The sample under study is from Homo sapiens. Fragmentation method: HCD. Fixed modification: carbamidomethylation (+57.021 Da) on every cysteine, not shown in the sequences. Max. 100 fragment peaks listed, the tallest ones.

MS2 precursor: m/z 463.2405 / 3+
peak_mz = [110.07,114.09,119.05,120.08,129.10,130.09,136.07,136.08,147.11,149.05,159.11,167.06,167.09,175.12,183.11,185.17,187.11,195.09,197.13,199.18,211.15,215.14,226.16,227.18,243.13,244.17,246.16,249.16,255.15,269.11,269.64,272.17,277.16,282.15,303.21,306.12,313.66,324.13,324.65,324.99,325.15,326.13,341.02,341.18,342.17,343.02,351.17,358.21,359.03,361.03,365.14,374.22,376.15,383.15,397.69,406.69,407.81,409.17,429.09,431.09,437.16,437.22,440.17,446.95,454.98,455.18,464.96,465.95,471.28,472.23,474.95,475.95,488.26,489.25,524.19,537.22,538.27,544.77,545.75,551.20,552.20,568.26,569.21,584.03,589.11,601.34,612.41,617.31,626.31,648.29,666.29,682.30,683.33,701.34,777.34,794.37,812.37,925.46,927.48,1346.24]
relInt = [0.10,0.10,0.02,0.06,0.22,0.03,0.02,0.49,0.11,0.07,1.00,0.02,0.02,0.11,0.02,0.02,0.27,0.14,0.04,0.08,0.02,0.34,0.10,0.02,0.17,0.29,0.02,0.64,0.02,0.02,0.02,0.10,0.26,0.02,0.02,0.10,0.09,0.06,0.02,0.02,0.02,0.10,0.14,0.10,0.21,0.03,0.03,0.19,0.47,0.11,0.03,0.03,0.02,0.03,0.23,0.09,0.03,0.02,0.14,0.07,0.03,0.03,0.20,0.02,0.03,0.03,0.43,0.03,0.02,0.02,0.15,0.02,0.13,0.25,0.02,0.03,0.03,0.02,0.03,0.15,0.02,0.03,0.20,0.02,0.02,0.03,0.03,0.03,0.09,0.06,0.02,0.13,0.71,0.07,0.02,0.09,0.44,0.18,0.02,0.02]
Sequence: SVLYIEGHMNPK, probability 99%
Theoretical neutral mass: 1386.6966 Da; Explained intensity: 66%; From protein: PWWP domain-containing DNA repair factor 3A (PWWP3A, Q2TAK8); Location: 440-451
Fragment annotation: 147.11 (y1), 244.17 (y2), 358.21 (y3), 489.25 (y4), 626.31 (y5), 313.66 (y5^2), 683.33 (y6), 342.17 (y6^2), 812.37 (y7), 406.69 (y7^2), 925.46 (y8), 544.77 (y9^2), 187.11 (b2), 129.10 (y1-H2O), 130.09 (y1-NH3), 226.16 (y2-H2O), 341.18 (y3-NH3), 472.23 (y4-NH3), 794.37 (y7-H2O), 397.69 (y7-H2O^2), 159.11 (a2), 167.09 (int(GH-CO)), 195.09 (int(GH)), 215.14 (int(IE-CO)), 243.13 (int(IE)), 249.16 (int(LY-CO)), 269.11 (int(HM)), 277.16 (int(LY)), 306.12 (int(EGH-H2O)), 324.13 (int(EGH)), 326.13 (int(GHM)), 383.15 (int(HMN)), 437.22 (int(IEGH)), 440.17 (int(GHMN)), 455.18 (int(EGHM)), 110.07 (immonium H), 136.08 (immonium Y)